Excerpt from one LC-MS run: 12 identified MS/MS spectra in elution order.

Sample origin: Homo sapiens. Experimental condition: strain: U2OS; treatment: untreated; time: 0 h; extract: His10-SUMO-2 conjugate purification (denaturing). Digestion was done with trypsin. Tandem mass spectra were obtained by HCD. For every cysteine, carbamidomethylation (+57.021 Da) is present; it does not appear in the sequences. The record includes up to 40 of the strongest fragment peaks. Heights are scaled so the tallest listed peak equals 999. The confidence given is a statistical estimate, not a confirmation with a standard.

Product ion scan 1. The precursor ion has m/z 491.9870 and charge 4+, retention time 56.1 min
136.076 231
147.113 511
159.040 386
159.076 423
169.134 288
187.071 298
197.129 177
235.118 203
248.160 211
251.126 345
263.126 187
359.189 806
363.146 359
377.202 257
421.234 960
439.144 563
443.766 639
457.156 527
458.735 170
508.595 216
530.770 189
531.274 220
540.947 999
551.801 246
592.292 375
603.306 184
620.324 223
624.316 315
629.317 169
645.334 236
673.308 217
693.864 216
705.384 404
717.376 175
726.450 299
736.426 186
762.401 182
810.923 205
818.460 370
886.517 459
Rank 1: [+43.0058]-DADPHFHHFLLSQTEK [probable, 95%]
Elemental formula: C88H125N25O27
Monoisotopic mass: 1963.9177 Da
Intensity explained: 38%
Bond coverage: 11 of 15
Neutral mass: 1963.919 Da
Ions assigned:
136.076 231 ?
147.113 511 y1
159.040 386 b1
159.076 423 ?
169.134 288 ?
187.071 298 ?
197.129 177 ?
235.118 203 ?
248.160 211 ?
251.126 345 ?
263.126 187 ?
359.189 806 y3-H2O
363.146 359 ?
377.202 257 y3
421.234 960 ?
439.144 563 ?
443.766 639 ?
457.156 527 ?
458.735 170 ?
508.595 216 y12 3+
530.770 189 ?
531.274 220 ?
540.947 999 y13 3+
551.801 246 y9 2+
592.292 375 y5
603.306 184 ?
620.324 223 y10 2+
624.316 315 ?
629.317 169 ?
645.334 236 ?
673.308 217 ?
693.864 216 y11 2+
705.384 404 y6
717.376 175 ?
726.450 299 ?
736.426 186 ?
762.401 182 ?
810.923 205 y13 2+
818.460 370 y7
886.517 459 ?

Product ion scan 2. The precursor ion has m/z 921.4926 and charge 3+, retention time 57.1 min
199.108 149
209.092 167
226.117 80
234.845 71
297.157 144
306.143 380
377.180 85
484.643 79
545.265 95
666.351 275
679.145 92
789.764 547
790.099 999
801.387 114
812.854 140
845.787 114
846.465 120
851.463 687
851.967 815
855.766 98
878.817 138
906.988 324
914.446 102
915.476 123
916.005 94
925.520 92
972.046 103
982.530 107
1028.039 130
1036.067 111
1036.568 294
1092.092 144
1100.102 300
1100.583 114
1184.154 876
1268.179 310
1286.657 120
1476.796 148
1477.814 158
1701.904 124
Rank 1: EPPAPAQQLQPQPVAVQGPEPARVEK picked at isotope +1 [probable, 90%]
Elemental formula: C122H197N35O38
Monoisotopic mass: 2760.4559 Da
Intensity explained: 66%
Bond coverage: 9 of 25
Neutral mass: 2761.456 Da (M+1 peak)
Ions assigned:
199.108 149 a2
209.092 167 b2-H2O
226.117 80 internal QP
234.845 71 ?
297.157 144 internal PAQ
306.143 380 b3-H2O
377.180 85 b4-H2O
484.643 79 ?
545.265 95 b6-H2O
666.351 275 internal PAQQLQ
679.145 92 ?
789.764 547 ?
790.099 999 ?
801.387 114 b8-H2O
812.854 140 ?
845.787 114 y24 3+
846.465 120 ?
851.463 687 y16 2+
851.967 815 y16 2+ 13C
855.766 98 ?
878.817 138 ?
906.988 324 y17-NH3 2+
914.446 102 ?
915.476 123 precursor-NH3 3+
916.005 94 ?
925.520 92 y8
972.046 103 y18 2+
982.530 107 y9
1028.039 130 ?
1036.067 111 y19 2+
1036.568 294 y19 2+ 13C
1092.092 144 ?
1100.102 300 y20 2+
1100.583 114 ?
1184.154 876 y22 2+
1268.179 310 y24 2+
1286.657 120 ?
1476.796 148 y14
1477.814 158 ?
1701.904 124 y16

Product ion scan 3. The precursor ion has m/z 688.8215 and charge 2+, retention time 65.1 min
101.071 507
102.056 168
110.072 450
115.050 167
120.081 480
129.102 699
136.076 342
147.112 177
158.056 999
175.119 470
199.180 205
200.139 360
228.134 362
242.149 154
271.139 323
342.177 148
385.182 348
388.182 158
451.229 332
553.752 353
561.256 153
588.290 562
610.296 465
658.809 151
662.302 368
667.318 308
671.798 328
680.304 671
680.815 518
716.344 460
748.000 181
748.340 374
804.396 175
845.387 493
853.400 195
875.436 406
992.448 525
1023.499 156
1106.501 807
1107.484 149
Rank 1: [+43.0058]-NLNFEQHFER [confident, 99%]
Elemental formula: C60H85N19O19
Monoisotopic mass: 1375.6269 Da
Intensity explained: 62%
Bond coverage: 8 of 9
Neutral mass: 1375.628 Da
Ions assigned:
101.071 507 Q immonium
102.056 168 E immonium
110.072 450 H immonium
115.050 167 ?
120.081 480 F immonium
129.102 699 ?
136.076 342 ?
147.112 177 ?
158.056 999 b1
175.119 470 y1
199.180 205 ?
200.139 360 internal LN-CO
228.134 362 internal LN
242.149 154 ?
271.139 323 b2
342.177 148 ?
385.182 348 b3
388.182 158 ?
451.229 332 y3
553.752 353 y8 2+
561.256 153 ?
588.290 562 y4
610.296 465 y9 2+
658.809 151 ?
662.302 368 ?
667.318 308 ?
671.798 328 ?
680.304 671 precursor-NH3 2+
680.815 518 ?
716.344 460 y5
748.000 181 ?
748.340 374 ?
804.396 175 ?
845.387 493 y6
853.400 195 ?
875.436 406 ?
992.448 525 y7
1023.499 156 ?
1106.501 807 y8
1107.484 149 ?

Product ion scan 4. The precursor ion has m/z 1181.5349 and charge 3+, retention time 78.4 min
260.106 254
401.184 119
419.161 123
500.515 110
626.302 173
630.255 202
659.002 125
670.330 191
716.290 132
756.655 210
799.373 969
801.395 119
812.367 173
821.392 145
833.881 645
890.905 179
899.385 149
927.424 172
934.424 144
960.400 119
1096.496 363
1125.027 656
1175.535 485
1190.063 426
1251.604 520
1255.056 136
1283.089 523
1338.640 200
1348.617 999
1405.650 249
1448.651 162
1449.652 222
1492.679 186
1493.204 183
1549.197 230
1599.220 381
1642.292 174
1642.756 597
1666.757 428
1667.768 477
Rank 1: QMSVNSSIMGMQGPNLSNPCASPQVQPMHSEAK [probable, 90%]
Elemental formula: C144H236N44O50S5
Monoisotopic mass: 3541.5881 Da
Intensity explained: 68%
Bond coverage: 14 of 32
Neutral mass: 3541.583 Da
Ions assigned:
260.106 254 b2
401.184 119 ?
419.161 123 ?
500.515 110 ?
626.302 173 y11 2+
630.255 202 b6-NH3
659.002 125 ?
670.330 191 ?
716.290 132 b7-H2O
756.655 210 ?
799.373 969 y7
801.395 119 ?
812.367 173 ?
821.392 145 ?
833.881 645 y15 2+
890.905 179 y16 2+
899.385 149 ?
927.424 172 y8
934.424 144 y17 2+
960.400 119 ?
1096.496 363 y20 2+
1125.027 656 y21 2+
1175.535 485 precursor-H2O 3+
1190.063 426 ?
1251.604 520 y11
1255.056 136 ?
1283.089 523 y24 2+
1338.640 200 y12
1348.617 999 y25 2+
1405.650 249 ?
1448.651 162 b14
1449.652 222 b14 13C
1492.679 186 ?
1493.204 183 ?
1549.197 230 y29 2+
1599.220 381 ?
1642.292 174 ?
1642.756 597 ?
1666.757 428 y15
1667.768 477 y15 13C

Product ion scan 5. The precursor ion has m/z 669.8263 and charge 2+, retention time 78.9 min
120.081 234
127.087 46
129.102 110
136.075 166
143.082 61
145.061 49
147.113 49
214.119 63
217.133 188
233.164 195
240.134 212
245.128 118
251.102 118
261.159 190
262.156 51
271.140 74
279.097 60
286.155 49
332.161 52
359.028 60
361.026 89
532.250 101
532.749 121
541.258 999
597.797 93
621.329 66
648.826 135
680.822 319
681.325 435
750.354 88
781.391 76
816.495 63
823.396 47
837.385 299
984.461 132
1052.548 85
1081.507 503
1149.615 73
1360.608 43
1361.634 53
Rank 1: [+43.0058]-TLPFSNTCISR [confident, 99%]
Elemental formula: C56H91N17O19S
Monoisotopic mass: 1337.6398 Da
Intensity explained: 53%
Bond coverage: 5 of 10
Neutral mass: 1337.638 Da
Ions assigned:
120.081 234 F immonium
127.087 46 ?
129.102 110 ?
136.075 166 ?
143.082 61 ?
145.061 49 b1
147.113 49 ?
214.119 63 ?
217.133 188 internal PF-CO
233.164 195 ?
240.134 212 b2-H2O
245.128 118 internal PF
251.102 118 ?
261.159 190 ?
262.156 51 ?
271.140 74 ?
279.097 60 ?
286.155 49 ?
332.161 52 internal PFS
359.028 60 ?
361.026 89 ?
532.250 101 y9-H2O 2+
532.749 121 y9-NH3 2+
541.258 999 y9 2+
597.797 93 y10 2+
621.329 66 ?
648.826 135 ?
680.822 319 ?
681.325 435 ?
750.354 88 y6
781.391 76 ?
816.495 63 ?
823.396 47 ?
837.385 299 y7
984.461 132 y8
1052.548 85 ?
1081.507 503 y9
1149.615 73 ?
1360.608 43 ?
1361.634 53 ?

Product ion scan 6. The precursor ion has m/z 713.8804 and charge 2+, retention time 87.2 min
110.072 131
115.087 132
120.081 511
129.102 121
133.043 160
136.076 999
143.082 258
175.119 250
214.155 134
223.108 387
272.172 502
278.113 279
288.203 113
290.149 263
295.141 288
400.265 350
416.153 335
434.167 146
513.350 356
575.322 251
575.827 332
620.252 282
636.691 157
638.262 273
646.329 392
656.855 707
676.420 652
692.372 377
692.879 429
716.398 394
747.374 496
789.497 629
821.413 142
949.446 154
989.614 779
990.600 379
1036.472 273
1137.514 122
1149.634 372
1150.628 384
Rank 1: [+43.0058]-AYCSILYLKPR [confident, 99%]
Elemental formula: C65H103N17O17S
Monoisotopic mass: 1425.7439 Da
Intensity explained: 55%
Bond coverage: 9 of 10
Neutral mass: 1425.746 Da
Ions assigned:
110.072 131 ?
115.087 132 ?
120.081 511 ?
129.102 121 ?
133.043 160 C(cam) immonium
136.076 999 Y immonium
143.082 258 ?
175.119 250 y1
214.155 134 ?
223.108 387 ?
272.172 502 y2
278.113 279 b2
288.203 113 ?
290.149 263 ?
295.141 288 ?
400.265 350 y3
416.153 335 ?
434.167 146 ?
513.350 356 y4
575.322 251 y9 2+
575.827 332 y9 2+ 13C
620.252 282 b5-H2O
636.691 157 ?
638.262 273 b5
646.329 392 ?
656.855 707 y10 2+
676.420 652 y5
692.372 377 ?
692.879 429 ?
716.398 394 ?
747.374 496 ?
789.497 629 y6
821.413 142 ?
949.446 154 ?
989.614 779 y8
990.600 379 ?
1036.472 273 ?
1137.514 122 ?
1149.634 372 y9
1150.628 384 y9 13C

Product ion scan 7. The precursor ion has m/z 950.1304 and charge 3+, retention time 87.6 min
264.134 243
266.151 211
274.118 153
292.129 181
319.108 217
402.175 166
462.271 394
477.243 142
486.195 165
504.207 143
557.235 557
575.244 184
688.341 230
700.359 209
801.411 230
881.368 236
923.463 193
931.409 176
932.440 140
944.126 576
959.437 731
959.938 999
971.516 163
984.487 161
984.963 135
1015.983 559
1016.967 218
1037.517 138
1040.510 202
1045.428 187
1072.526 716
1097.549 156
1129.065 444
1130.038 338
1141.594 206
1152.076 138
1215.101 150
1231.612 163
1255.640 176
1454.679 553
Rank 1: QYQTAIIIGPDGHPLTVYPCM[+15.9949]ICGK [probable, 90%]
Elemental formula: C126H198N32O37S3
Monoisotopic mass: 2847.3758 Da
Intensity explained: 60%
Bond coverage: 9 of 24
Neutral mass: 2847.369 Da
Ions assigned:
264.134 243 a2
266.151 211 ?
274.118 153 b2-H2O
292.129 181 b2
319.108 217 ?
402.175 166 b3-H2O
462.271 394 ?
477.243 142 y4
486.195 165 ?
504.207 143 b4-NH3
557.235 557 ?
575.244 184 b5-NH3
688.341 230 b6-NH3
700.359 209 ?
801.411 230 b7-NH3
881.368 236 y7
923.463 193 ?
931.409 176 ?
932.440 140 ?
944.126 576 precursor-H2O 3+
959.437 731 y17 2+
959.938 999 y17 2+ 13C
971.516 163 b9-NH3
984.487 161 ?
984.963 135 ?
1015.983 559 y18 2+
1016.967 218 ?
1037.517 138 ?
1040.510 202 ?
1045.428 187 ?
1072.526 716 y19 2+
1097.549 156 ?
1129.065 444 y20 2+
1130.038 338 ?
1141.594 206 ?
1152.076 138 ?
1215.101 150 y22 2+
1231.612 163 ?
1255.640 176 ?
1454.679 553 y12

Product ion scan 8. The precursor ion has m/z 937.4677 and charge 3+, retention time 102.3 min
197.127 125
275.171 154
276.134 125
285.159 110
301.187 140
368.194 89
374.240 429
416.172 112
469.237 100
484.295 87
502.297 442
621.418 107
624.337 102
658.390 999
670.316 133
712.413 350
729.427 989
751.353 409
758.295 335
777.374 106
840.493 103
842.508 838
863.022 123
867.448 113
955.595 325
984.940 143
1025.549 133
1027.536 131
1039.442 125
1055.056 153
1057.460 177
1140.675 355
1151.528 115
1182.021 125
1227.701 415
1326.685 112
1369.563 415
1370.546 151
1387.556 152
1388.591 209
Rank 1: AAGAGEDADWLEGGSPVSGQLLAGVQVQK [probable, 90%]
Elemental formula: C121H192N34O43
Monoisotopic mass: 2809.3883 Da
Intensity explained: 68%
Bond coverage: 13 of 28
Neutral mass: 2809.381 Da
Ions assigned:
197.127 125 internal PV
275.171 154 y2
276.134 125 ?
285.159 110 ?
301.187 140 y5 2+
368.194 89 ?
374.240 429 y3
416.172 112 ?
469.237 100 internal PVSGQ
484.295 87 ?
502.297 442 y4
621.418 107 ?
624.337 102 ?
658.390 999 y6
670.316 133 ?
712.413 350 y14 2+
729.427 989 y7
751.353 409 ?
758.295 335 b9
777.374 106 ?
840.493 103 ?
842.508 838 y8
863.022 123 ?
867.448 113 ?
955.595 325 y9
984.940 143 ?
1025.549 133 ?
1027.536 131 ?
1039.442 125 b11-H2O
1055.056 153 ?
1057.460 177 b11
1140.675 355 y11
1151.528 115 ?
1182.021 125 ?
1227.701 415 y12
1326.685 112 ?
1369.563 415 b15-H2O
1370.546 151 ?
1387.556 152 ?
1388.591 209 ?

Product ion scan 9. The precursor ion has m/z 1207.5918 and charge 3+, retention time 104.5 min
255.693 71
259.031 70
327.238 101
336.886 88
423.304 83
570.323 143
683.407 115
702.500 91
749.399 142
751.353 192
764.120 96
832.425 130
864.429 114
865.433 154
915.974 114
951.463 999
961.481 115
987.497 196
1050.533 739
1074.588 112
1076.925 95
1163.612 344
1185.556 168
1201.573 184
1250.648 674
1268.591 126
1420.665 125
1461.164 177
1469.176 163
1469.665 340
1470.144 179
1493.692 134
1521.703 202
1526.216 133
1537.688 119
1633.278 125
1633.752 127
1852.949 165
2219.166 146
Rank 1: LAGLSQITNQLHTFNDVCNNESLVSDTETSIAK picked at isotope +1 [probable, 85%]
Elemental formula: C152H247N43O57S
Monoisotopic mass: 3618.7472 Da
Intensity explained: 54%
Bond coverage: 9 of 32
Neutral mass: 3619.754 Da (M+1 peak)
Ions assigned:
255.693 71 ?
259.031 70 ?
327.238 101 ?
336.886 88 ?
423.304 83 ?
570.323 143 b6
683.407 115 b7
702.500 91 ?
749.399 142 y7
751.353 192 ?
764.120 96 ?
832.425 130 ?
864.429 114 y8
865.433 154 y8 13C
915.974 114 ?
951.463 999 y9
961.481 115 ?
987.497 196 ?
1050.533 739 y10
1074.588 112 ?
1076.925 95 ?
1163.612 344 y11
1185.556 168 b21 2+
1201.573 184 precursor-NH3 3+
1250.648 674 y12
1268.591 126 ?
1420.665 125 ?
1461.164 177 ?
1469.176 163 y26 2+
1469.665 340 ?
1470.144 179 ?
1493.692 134 ?
1521.703 202 ?
1526.216 133 ?
1537.688 119 ?
1633.278 125 ?
1633.752 127 ?
1852.949 165 b17
2219.166 146 ?

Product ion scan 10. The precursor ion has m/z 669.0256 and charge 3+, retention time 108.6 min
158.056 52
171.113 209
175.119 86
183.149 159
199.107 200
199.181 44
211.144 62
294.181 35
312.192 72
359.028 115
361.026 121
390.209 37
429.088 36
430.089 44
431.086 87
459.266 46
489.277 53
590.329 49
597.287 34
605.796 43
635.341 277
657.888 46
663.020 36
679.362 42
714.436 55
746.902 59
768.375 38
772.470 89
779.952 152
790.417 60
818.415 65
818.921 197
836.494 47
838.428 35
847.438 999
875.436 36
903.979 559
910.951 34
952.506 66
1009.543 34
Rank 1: TPLGGSFLVYESFLYRR [probable, 90%]
Elemental formula: C95H141N23O25
Monoisotopic mass: 2004.0469 Da
Intensity explained: 69%
Bond coverage: 7 of 16
Neutral mass: 2004.055 Da
Ions assigned:
158.056 52 ?
171.113 209 a2
175.119 86 y1
183.149 159 internal PL-CO
199.107 200 b2
199.181 44 ?
211.144 62 internal PL
294.181 35 b3-H2O
312.192 72 b3
359.028 115 ?
361.026 121 ?
390.209 37 ?
429.088 36 ?
430.089 44 ?
431.086 87 ?
459.266 46 ?
489.277 53 ?
590.329 49 ?
597.287 34 ?
605.796 43 ?
635.341 277 y16 3+
657.888 46 ?
663.020 36 precursor-H2O 3+
679.362 42 ?
714.436 55 ?
746.902 59 y11 2+
768.375 38 ?
772.470 89 ?
779.952 152 ?
790.417 60 y12 2+
818.415 65 ?
818.921 197 y13 2+
836.494 47 ?
838.428 35 y14-H2O 2+
847.438 999 y14 2+
875.436 36 ?
903.979 559 y15 2+
910.951 34 ?
952.506 66 y16 2+
1009.543 34 ?

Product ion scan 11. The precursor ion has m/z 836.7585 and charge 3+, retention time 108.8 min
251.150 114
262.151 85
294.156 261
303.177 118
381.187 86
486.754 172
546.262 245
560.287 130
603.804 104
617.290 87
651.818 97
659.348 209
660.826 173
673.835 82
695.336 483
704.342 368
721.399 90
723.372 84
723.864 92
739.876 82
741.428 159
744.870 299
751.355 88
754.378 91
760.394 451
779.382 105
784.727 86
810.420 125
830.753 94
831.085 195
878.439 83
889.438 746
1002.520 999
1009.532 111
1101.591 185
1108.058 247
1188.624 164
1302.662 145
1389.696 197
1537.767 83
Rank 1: [+43.0058]-IHSINLHNFSNSVLETLNEQR [confident, 99%]
Elemental formula: C107H170N34O36
Monoisotopic mass: 2507.2517 Da
Intensity explained: 84%
Bond coverage: 15 of 20
Neutral mass: 2507.254 Da
Ions assigned:
251.150 114 internal LH
262.151 85 ?
294.156 261 b2
303.177 118 y2
381.187 86 b3
486.754 172 b8 2+
546.262 245 y4
560.287 130 b9 2+
603.804 104 b10 2+
617.290 87 ?
651.818 97 b11-H2O 2+
659.348 209 y5
660.826 173 b11 2+
673.835 82 ?
695.336 483 b12-H2O 2+
704.342 368 b12 2+
721.399 90 b6
723.372 84 ?
723.864 92 ?
739.876 82 ?
741.428 159 ?
744.870 299 b13-H2O 2+
751.355 88 ?
754.378 91 ?
760.394 451 y6
779.382 105 ?
784.727 86 y20 3+
810.420 125 b14 2+
830.753 94 precursor-H2O 3+
831.085 195 precursor-NH3 3+
878.439 83 ?
889.438 746 y7
1002.520 999 y8
1009.532 111 ?
1101.591 185 y9
1108.058 247 y19 2+
1188.624 164 y10
1302.662 145 y11
1389.696 197 y12
1537.767 83 ?

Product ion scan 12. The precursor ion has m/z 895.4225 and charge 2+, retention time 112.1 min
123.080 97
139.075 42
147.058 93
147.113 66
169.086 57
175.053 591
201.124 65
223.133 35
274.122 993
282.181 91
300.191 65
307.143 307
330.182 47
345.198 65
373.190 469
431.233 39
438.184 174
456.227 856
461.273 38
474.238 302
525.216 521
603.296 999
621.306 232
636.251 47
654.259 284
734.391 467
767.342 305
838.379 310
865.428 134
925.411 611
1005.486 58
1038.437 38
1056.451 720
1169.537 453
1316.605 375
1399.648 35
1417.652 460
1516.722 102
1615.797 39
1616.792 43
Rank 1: [+43.0058]-MVVTFLMSALESMCK [confident, 99%]
Elemental formula: C76H128N18O23S4
Monoisotopic mass: 1788.8283 Da
Intensity explained: 97%
Bond coverage: 14 of 14
Neutral mass: 1788.830 Da
Ions assigned:
123.080 97 ?
139.075 42 ?
147.058 93 a1
147.113 66 y1
169.086 57 ?
175.053 591 b1
201.124 65 internal VT
223.133 35 ?
274.122 993 b2
282.181 91 internal VVT-H2O
300.191 65 internal VVT
307.143 307 y2
330.182 47 ?
345.198 65 a3
373.190 469 b3
431.233 39 ?
438.184 174 y3
456.227 856 b4-H2O
461.273 38 internal VTFL
474.238 302 b4
525.216 521 y4
603.296 999 b5-H2O
621.306 232 b5
636.251 47 y5-H2O
654.259 284 y5
734.391 467 b6
767.342 305 y6
838.379 310 y7
865.428 134 b7
925.411 611 y8
1005.486 58 b9-H2O
1038.437 38 y9-H2O
1056.451 720 y9
1169.537 453 y10
1316.605 375 y11
1399.648 35 y12-H2O
1417.652 460 y12
1516.722 102 y13
1615.797 39 y14
1616.792 43 y14 13C